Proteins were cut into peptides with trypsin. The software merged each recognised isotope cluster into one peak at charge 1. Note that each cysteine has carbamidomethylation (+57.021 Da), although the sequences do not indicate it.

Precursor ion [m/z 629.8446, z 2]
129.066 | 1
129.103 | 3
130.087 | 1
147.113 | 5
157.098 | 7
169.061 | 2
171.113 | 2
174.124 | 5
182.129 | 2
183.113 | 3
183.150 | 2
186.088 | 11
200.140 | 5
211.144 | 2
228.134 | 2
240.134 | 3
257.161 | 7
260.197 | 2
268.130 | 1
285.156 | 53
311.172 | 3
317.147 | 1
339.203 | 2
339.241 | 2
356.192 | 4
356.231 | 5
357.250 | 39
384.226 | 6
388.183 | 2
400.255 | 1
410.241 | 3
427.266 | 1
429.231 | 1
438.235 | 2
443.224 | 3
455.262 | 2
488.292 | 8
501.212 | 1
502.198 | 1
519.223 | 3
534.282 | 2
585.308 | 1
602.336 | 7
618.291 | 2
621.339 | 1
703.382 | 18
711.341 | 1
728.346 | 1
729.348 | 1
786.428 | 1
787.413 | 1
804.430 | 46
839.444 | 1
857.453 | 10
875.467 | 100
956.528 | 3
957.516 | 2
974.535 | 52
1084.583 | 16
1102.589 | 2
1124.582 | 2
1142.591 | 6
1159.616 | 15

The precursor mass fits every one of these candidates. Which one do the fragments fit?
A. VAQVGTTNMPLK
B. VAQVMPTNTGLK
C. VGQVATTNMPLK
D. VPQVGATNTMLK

VGQVATTNMPLK, listed as C. Matched b and y ions: 10 for A, 4 for B, 16 for C and 3 for D.

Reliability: 0.99
Interpreted peaks: 875.467 [y8], 285.156 [b3], 974.535 [y9], 804.430 [y7], 357.250 [y3], 703.382 [y6], 1084.583 [y10-18], 1159.616 [y11], 186.088 [int(GQ)], 857.453 [y8-18], 488.292 [y4], 602.336 [y5], 157.098 [b2], 257.161 [a3], 1142.591 [y11-17], 384.226 [b4], 200.140 [int(QV-28)], 147.113 [y1], 356.231 [a4], 356.192 [int(GQVA)], 956.528 [y9-18], 129.103 [a2], 228.134 [int(QV)], 211.144 [int(PL)], 171.113 [int(VA)], 455.262 [b5], 260.197 [y2], 957.516 [y9-17], 1102.589 [y10], 339.241 [y3-18], 183.150 [int(PL-28)], 388.183 [int(ATTN)], 438.235 [y8(2+)], 317.147 [int(TTN)], 429.231 [y8-18(2+)], 427.266 [a5], 130.087 [y1-17], 268.130 [b3-17], 585.308 [y5-17]